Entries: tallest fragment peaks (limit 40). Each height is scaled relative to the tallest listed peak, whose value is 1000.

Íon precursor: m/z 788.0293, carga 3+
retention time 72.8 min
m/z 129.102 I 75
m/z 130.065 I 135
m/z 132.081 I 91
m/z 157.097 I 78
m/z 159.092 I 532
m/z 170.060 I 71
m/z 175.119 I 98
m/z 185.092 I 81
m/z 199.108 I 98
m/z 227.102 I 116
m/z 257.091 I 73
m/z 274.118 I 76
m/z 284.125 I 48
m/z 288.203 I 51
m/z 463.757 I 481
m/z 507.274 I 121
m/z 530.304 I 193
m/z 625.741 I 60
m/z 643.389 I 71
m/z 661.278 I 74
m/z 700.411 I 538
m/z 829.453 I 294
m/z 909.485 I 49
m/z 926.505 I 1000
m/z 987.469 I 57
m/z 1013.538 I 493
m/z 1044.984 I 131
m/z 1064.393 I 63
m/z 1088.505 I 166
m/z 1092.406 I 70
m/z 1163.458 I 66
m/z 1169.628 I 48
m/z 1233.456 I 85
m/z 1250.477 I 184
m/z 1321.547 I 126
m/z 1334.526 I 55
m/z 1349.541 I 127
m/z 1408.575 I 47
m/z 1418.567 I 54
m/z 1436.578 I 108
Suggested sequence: WSDEC[Carbamidomethyl]REETGVSPEGINQLR (secure)
Mods: carbamidomethylation on C5
Elemental formula: C97H152N30O37S
Neutral mass: 2361.066 Da
Peak identities: 129.102 int GV-CO, 157.097 int GV, 159.092 imm W, 175.119 y(1), 185.092 int SP, 199.108 int PE-CO, 227.102 int PE, 274.118 b(2), 284.125 int PEG, 288.203 y(2), 463.757 y(8)^2, 507.274 y(9)^2, 530.304 y(4), 625.741 b(10)^2, 643.389 y(5), 700.411 y(6), 829.453 y(7), 909.485 y(8)-NH3, 926.505 y(8), 987.469 y(17)^2, 1013.538 y(9), 1044.984 y(18)^2, 1088.505 y(19)^2, 1092.406 b(8), 1169.628 y(11), 1233.456 b(10)-NH3, 1250.477 b(10), 1321.547 a(11), 1349.541 b(11), 1408.575 a(12), 1418.567 b(12)-H2O, 1436.578 b(12)

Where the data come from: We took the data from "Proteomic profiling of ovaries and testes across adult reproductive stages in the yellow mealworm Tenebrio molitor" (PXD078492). The sample was obtained from Tenebrio molitor. Recorded for this sample: material: ovary; time: 1 days post-eclosion. The digesting enzyme was trypsin. How were the spectra acquired? On Q Exactive HF, using HCD.